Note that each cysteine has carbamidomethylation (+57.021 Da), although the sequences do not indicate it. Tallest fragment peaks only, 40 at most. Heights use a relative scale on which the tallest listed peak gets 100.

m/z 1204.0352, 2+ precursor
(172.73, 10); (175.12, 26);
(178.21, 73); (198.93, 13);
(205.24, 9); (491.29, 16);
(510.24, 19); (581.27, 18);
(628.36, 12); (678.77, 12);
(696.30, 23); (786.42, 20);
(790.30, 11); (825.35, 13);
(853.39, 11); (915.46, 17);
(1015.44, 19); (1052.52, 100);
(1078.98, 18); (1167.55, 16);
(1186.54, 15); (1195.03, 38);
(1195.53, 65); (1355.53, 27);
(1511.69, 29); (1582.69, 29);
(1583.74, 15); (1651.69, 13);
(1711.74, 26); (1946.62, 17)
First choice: SYKMADEAGSEADHEGTHSTKR - 0.99
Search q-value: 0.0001
Precursor neutral mass: 2406.056 Da
Order not shown by the fragments: S1-Y2, K3-M4, G9-A12, G16-T17, S19-K21
Interpreted peaks:
y1 175.12
y4 491.29
b4 510.24
b5 581.27
y5 628.36
b6 696.30
y7 786.42
b7 825.35
y8 915.46
y9 1052.52
y20++ 1078.98
y10 1167.55
precursor-H2O++ 1195.03
precursor-NH3++ 1195.53
b13 1355.53
y14 1511.69
y15 1582.69
y16 1711.74

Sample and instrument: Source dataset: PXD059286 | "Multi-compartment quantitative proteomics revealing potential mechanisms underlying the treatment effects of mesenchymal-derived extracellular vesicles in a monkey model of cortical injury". The sample was taken from Macaca mulatta. Experimental condition: material: depleted plasma; health: cortical injury of primary motor cortex; time: 14 days after injury (before second infusion). The proteins underwent trypsin digestion. MS2 spectra: HCD, acquired on Orbitrap Fusion Lumos.